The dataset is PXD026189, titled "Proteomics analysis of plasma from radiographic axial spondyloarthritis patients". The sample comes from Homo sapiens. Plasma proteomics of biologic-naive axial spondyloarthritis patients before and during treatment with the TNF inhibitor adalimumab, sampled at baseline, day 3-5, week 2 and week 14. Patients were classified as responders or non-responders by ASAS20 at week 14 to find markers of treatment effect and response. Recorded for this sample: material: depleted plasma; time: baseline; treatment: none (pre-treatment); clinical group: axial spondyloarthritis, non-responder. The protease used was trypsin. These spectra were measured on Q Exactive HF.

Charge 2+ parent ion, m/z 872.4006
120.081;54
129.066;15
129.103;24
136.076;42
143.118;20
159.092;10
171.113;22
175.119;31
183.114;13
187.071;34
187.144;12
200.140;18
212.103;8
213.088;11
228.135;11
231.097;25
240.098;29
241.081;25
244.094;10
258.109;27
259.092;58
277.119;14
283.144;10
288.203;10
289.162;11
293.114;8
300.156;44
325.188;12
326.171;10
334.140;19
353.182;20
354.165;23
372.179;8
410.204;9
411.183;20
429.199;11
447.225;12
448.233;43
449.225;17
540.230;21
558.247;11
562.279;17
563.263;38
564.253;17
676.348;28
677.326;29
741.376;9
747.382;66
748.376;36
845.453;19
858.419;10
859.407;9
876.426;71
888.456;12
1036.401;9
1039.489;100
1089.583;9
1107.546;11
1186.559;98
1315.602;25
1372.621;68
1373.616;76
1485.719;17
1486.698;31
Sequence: EQ(deam)LGEFYEALDC(cam)LR
Confidence in the match: 80%
Other contenders: another sequence or form (20%)
Peak labels: y8 = 1039.489, y9 = 1186.559, y11 iso1 = 1373.616, y7 = 876.426, y11 = 1372.621, y6 = 747.382, b2 = 259.092, F immonium = 120.081, int(Q(deam)LG) = 300.156, y3 = 448.233, Y immonium = 136.076, y4 = 563.263, int(GE) = 187.071, y1 = 175.119, y5 = 676.348, a2 = 231.097, y10 = 1315.602, b2-H2O = 241.081, b3-H2O = 354.165, int(LG) = 171.113, b5-H2O = 540.230, int(LG-CO) = 143.118, b4-H2O = 411.183, int(GEF) = 334.140, y12 = 1485.719, int(EF) = 277.119, int(LGEF) = 447.225, b4 = 429.199, b5 = 558.247, y7-H2O = 858.419, y2 = 288.203, y7-NH3 = 859.407, b3 = 372.179, int(YE) = 293.114